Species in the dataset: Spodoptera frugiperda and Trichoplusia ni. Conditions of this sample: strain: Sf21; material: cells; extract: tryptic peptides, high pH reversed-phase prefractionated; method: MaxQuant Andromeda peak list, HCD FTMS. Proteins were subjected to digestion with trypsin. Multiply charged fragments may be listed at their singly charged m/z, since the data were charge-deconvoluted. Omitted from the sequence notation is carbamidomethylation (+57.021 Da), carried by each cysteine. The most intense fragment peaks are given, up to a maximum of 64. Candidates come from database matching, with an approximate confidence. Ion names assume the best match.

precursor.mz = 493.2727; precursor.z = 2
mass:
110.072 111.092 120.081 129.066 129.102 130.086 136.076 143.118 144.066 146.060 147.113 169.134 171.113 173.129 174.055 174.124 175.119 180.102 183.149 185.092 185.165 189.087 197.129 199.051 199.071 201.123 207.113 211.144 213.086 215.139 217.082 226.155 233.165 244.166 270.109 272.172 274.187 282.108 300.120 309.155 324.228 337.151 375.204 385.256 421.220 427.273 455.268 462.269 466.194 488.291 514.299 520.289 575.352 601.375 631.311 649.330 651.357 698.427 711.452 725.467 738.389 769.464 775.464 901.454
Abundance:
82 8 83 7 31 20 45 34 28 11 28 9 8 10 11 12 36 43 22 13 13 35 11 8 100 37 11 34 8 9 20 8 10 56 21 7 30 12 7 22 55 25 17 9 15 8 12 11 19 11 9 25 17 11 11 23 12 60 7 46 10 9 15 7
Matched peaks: y1 +K 147.113, y2 +P 244.166, y3 +M 375.204, y4 +L 488.291, y5 +L 601.375, y6 +P 698.427, y7 +A 769.464, b2 +DT 217.082, y1-H2O 129.102, y1-NH3 130.086, y2-H2O 226.155, b2-H2O 199.071, b3-H2O 270.109, a2 189.087, internal PLL 324.228, internal PLLM 455.268
ID: DTAPLLMPK
Estimated confidence: 99%
Formula: C44H76N10O13S
Monoisotopic mass: 984.5314 Da
Explained intensity: 34%
Backbone bonds with an ion: 7 of 8
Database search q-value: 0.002
Measured neutral mass: 984.531 Da
Stretches of unproven order: D1-T2